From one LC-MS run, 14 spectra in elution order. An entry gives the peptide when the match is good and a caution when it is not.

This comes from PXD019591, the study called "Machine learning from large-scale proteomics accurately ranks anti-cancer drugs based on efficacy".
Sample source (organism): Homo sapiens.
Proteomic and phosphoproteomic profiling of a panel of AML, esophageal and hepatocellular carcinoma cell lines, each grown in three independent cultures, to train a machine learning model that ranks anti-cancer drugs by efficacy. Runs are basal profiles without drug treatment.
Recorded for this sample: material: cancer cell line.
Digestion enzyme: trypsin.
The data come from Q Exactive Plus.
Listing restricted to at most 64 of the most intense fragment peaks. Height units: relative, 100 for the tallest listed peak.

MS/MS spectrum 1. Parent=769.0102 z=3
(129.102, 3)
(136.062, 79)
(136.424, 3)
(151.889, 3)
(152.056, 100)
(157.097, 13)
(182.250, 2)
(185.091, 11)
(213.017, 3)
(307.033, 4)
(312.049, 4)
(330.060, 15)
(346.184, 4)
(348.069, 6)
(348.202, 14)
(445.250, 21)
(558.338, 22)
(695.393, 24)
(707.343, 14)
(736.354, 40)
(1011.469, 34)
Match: SPS(ph)GSQRPSVSDDTEHLVNGR (0.25); SPSGSQRPSVS(ph)DDTEHLVNGR (0.20); SPSGSQRPS(ph)VSDDTEHLVNGR (0.15); SPSGS(ph)QRPSVSDDTEHLVNGR (0.15)
What each peak is (best match):
ion	m/z
y3	346.184
y4	445.250
y5	558.338
y6	695.393
y6²⁺	348.202
b2	185.091
a2	157.097
prec-H3PO4³⁺	736.354

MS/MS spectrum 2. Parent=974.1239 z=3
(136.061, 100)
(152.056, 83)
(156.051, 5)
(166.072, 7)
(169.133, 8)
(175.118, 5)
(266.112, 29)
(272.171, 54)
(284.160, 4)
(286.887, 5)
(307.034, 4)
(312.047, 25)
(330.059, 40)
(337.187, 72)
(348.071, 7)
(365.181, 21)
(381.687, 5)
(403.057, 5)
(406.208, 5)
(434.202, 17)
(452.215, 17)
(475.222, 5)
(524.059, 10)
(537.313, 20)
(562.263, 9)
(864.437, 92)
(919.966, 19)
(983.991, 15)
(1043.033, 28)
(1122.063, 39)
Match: (pyro)-QGPVSQSATQQPVTADKQQGHEPVS(ph)PR (0.90)
From protein: WW domain-containing adapter protein with coiled-coil (WAC, Q9BTA9)
Location: 487-513
Order not fixed by the main ion series: Q1-P3, Q6-S25
What each peak is:
ion	m/z
y1	175.118
y2	272.171
b3	266.112
b4	365.181
b5	452.215
y5-H3PO4	537.313
y16-H3PO4²⁺	864.437
y19-H3PO4²⁺	1043.033
y21-H3PO4²⁺	1122.063
b5-H2O	434.202
b6-H2O	562.263
a4	337.187
int. PVS	284.160

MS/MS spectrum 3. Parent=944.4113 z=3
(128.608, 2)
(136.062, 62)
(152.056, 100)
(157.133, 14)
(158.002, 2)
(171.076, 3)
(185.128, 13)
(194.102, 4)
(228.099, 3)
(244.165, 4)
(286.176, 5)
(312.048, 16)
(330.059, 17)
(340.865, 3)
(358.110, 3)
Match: LATSSASSQSHTFISSVESEC(cam)HSS(ph)PK (0.20); LATSSASSQSHTFISSVESEC(cam)HS(ph)SPK (0.05); LATSSASSQSHTFISSVES(ph)EC(cam)HSSPK (0.05)
What each peak is (best match):
ion	m/z
y2	244.165
b2	185.128
b3	286.176
a2	157.133

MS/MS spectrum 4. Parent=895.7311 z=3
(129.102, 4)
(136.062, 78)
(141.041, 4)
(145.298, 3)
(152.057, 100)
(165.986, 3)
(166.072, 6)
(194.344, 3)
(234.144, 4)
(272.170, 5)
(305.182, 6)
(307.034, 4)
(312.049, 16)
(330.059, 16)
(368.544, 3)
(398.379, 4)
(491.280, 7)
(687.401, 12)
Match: ATEETGQAQSGQANC(cam)QGLS(ph)PVSVASK (0.55)
What each peak is:
ion	m/z
y2	234.144
y3	305.182
y5	491.280
y7	687.401
y1-H2O	129.102

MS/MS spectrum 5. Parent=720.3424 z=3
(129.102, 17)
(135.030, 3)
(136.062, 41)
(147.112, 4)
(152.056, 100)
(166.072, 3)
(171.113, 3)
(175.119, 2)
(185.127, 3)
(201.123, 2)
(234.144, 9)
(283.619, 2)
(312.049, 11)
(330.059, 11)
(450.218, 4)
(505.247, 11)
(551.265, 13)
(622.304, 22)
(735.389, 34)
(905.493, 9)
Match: KVTAEADSSS(ph)PTGILATSESK (0.55); KVTAEADSS(ph)SPTGILATSESK (0.10); KVTAEADS(ph)SSPTGILATSESK (0.10); KVT(ph)AEADSSSPTGILATSESK (0.05)
From protein: Shootin-1 (SHTN1, A0MZ66)
Location: 485-505
What each peak is (best match):
ion	m/z
y1	147.112
y2	234.144
y4	450.218
y5	551.265
y6	622.304
y7	735.389
y9	905.493
y1-H2O	129.102

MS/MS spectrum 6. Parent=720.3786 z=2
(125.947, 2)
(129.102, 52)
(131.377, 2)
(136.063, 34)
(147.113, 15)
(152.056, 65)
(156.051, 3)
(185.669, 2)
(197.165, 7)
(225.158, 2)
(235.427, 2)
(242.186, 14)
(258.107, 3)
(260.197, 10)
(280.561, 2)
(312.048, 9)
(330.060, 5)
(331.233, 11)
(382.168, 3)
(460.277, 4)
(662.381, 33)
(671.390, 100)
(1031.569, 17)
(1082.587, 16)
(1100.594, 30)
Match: KIS(ph)GTTALQEALK (0.85); KISGTT(ph)ALQEALK (0.05); KISGT(ph)TALQEALK (0.05)
Order not fixed by the main ion series: K1-I2, G4-Q9
What each peak is (best match):
ion	m/z
y1	147.113
y2	260.197
y3	331.233
y4	460.277
y10	1031.569
b2	242.186
y1-H2O	129.102
y11-H3PO4	1100.594
b2-NH3	225.158
b11-H3PO4	1082.587
prec-H3PO4²⁺	671.390
int. QE	258.107

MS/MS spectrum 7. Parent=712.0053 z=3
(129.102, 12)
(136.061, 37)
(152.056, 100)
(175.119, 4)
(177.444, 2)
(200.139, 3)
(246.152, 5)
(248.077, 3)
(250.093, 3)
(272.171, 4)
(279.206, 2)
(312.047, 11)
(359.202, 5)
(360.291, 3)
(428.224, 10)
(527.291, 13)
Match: KAPPPPIS(ph)PTQLSDVS(ph)SPR (0.55); KAPPPPIS(ph)PTQLSDVSS(ph)PR (0.15); KAPPPPISPTQLS(ph)DVS(ph)SPR (0.10); KAPPPPISPT(ph)QLSDVS(ph)SPR (0.05)
From protein: Ankycorbin (RAI14, Q9P0K7)
Location: 274-292
What each peak is (best match):
ion	m/z
y1	175.119
y2	272.171
y3	359.202
b2	200.139
b5²⁺	246.152
y4-H3PO4	428.224
y5-H3PO4	527.291

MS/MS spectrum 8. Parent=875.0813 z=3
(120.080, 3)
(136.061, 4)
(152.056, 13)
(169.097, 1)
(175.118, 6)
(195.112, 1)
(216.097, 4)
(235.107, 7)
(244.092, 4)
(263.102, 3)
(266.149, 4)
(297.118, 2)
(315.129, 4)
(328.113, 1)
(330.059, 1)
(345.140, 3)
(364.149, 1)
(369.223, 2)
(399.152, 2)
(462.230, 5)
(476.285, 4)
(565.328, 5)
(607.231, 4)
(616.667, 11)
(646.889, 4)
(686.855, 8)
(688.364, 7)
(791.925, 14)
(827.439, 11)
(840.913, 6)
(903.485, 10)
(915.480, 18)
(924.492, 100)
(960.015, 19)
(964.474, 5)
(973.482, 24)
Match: DFTNEAPPAPLPDASASPLS(ph)PHRR (0.50); DFTNEAPPAPLPDASAS(ph)PLSPHRR (0.35); DFTNEAPPAPLPDAS(ph)ASPLSPHRR (0.05)
From protein: Myosin phosphatase Rho-interacting protein (MPRIP, Q6WCQ1)
Location: 346-369
What each peak is (best match):
ion	m/z
y1	175.118
y4	565.328
y15²⁺	840.913
y18²⁺	973.482
b2	263.102
b3	364.149
b5	607.231
y13-H3PO4²⁺	686.855
y15-H3PO4²⁺	791.925
y16-H3PO4²⁺	827.439
y18-H3PO4²⁺	924.492
y18-H2O²⁺	964.474
y19-H3PO4²⁺	960.015
a2	235.107
int. AP	169.097
int. PP	195.112
int. TN	216.097
int. NE	244.092
int. APP	266.149
int. NEA-H2O	297.118
int. NEA	315.129
int. TNE	345.140
int. PPAPL	476.285
imm. F	120.080

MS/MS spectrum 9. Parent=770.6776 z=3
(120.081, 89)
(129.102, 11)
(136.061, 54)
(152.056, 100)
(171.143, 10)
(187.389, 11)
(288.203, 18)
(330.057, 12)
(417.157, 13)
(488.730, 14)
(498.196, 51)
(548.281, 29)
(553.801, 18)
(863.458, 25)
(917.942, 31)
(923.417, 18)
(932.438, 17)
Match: ETFSS(ph)AEGTVDKDTTIMELR (0.45); ETFSSAEGT(ph)VDKDTTIMELR (0.30); ETFS(ph)SAEGTVDKDTTIMELR (0.10)
From protein: Transcriptional regulator ATRX (ATRX, P46100)
Location: 886-905
What each peak is (best match):
ion	m/z
y2	288.203
y4	548.281
y7	863.458
y9²⁺	553.801
y16²⁺	923.417
y17-H3PO4²⁺	917.942
imm. F	120.081

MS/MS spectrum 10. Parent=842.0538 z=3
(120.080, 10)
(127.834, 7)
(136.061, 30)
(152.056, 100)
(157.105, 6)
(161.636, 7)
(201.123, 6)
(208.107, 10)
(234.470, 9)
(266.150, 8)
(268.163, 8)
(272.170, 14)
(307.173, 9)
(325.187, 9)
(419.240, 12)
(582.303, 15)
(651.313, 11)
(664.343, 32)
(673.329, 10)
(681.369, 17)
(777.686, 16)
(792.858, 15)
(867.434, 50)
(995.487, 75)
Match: LDDGHLNNSLSS(ph)PVQADVYFPR (0.60); LDDGHLNNSLS(ph)SPVQADVYFPR (0.20); LDDGHLNNS(ph)LSSPVQADVYFPR (0.10)
From protein: Galectin-related protein (LGALSL, Q3ZCW2)
Location: 14-35
What each peak is (best match):
ion	m/z
y2	272.170
y3	419.240
y4	582.303
y5	681.369
y7	867.434
y8	995.487
b6	651.313
y5-NH3	664.343
a2	201.123
int. PVQ	325.187
imm. F	120.080

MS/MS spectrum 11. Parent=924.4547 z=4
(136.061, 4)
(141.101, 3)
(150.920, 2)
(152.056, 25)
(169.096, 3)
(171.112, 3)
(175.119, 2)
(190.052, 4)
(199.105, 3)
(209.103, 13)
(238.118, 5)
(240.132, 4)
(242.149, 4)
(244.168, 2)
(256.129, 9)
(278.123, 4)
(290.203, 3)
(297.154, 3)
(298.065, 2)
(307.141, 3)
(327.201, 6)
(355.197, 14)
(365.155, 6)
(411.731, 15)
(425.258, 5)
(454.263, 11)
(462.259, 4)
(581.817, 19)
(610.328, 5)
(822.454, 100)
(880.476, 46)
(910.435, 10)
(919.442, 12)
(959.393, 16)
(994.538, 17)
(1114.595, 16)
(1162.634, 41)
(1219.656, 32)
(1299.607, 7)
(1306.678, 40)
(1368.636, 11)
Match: AHSS(ph)PASLQLGAVS(ph)PGTLTPTGVVSGPAATPTAQHLR (0.50); AHS(ph)SPASLQLGAVS(ph)PGTLTPTGVVSGPAATPTAQHLR (0.15); AHSSPAS(ph)LQLGAVS(ph)PGTLTPTGVVSGPAATPTAQHLR (0.10); AHSS(ph)PASLQLGAVSPGTLT(ph)PTGVVSGPAATPTAQHLR (0.05)
What each peak is (best match):
ion	m/z
y1	175.119
y3	425.258
y7	822.454
y7²⁺	411.731
y8²⁺	462.259
y9	994.538
y11	1162.634
y11²⁺	581.817
y12	1219.656
y12²⁺	610.328
y13	1306.678
y18²⁺	880.476
b2	209.103
b9	959.393
b13	1299.607
b3-H2O	278.123
b4-H3PO4	365.155
b14-H3PO4	1368.636
b19-H3PO4²⁺	919.442
int. PA-CO	141.101
int. PA	169.096
int. LG	171.112
int. TP	199.105
int. PAS-H2O	238.118
int. PAA	240.132
int. LQ	242.149
int. PAS	256.129
int. GPAA	297.154
int. PTGV	355.197
int. PTGVV	454.263

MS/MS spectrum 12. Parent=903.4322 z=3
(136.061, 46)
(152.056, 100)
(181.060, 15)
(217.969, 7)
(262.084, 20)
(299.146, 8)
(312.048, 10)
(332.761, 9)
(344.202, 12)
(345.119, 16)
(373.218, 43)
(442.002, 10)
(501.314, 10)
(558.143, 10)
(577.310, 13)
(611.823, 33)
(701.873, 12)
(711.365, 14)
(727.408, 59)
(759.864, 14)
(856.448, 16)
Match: NM(ox)TVEQLLTGSPTS(ph)PTVEPEKPTR (0.80)
What each peak is:
ion	m/z
y3	373.218
y4	501.314
y6	727.408
y7	856.448
y10²⁺	577.310
y13²⁺	759.864
b2	262.084
y11-H3PO4²⁺	611.823
b3-H2O	345.119

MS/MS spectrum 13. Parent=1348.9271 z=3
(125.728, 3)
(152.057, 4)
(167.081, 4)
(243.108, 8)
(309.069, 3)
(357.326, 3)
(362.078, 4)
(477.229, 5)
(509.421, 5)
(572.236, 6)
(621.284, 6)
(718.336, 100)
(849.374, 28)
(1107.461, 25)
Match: NQMGDSNISS(ph)PGLQPSTQLSNLGSTETLEEMPSGSQDK (0.20); NQMGDSNISSPGLQPSTQLSNLGS(ph)TETLEEMPSGSQDK (0.05); NQMGDSNIS(ph)SPGLQPSTQLSNLGSTETLEEMPSGSQDK (0.05); NQMGDS(ph)NISSPGLQPSTQLSNLGSTETLEEMPSGSQDK (0.05)
What each peak is (best match):
ion	m/z
y4	477.229
y6	621.284
y7	718.336
y8	849.374
y10	1107.461
b2	243.108

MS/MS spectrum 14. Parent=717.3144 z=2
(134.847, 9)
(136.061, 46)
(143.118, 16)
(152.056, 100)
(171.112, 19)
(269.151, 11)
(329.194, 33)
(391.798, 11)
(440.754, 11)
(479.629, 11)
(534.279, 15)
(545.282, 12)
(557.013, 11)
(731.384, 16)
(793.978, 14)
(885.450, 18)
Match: AVLS(ph)PGSVFS(ph)PGR (0.90)
From protein: Inositol-trisphosphate 3-kinase B (ITPKB, P27987)
Location: 40-52
Order not fixed by the main ion series: A1-V2, L3-S10, P11-R13
What each peak is:
ion	m/z
y3	329.194
b2	171.112
y5-H3PO4	545.282
y7-H3PO4	731.384
y9-H3PO4	885.450
a2	143.118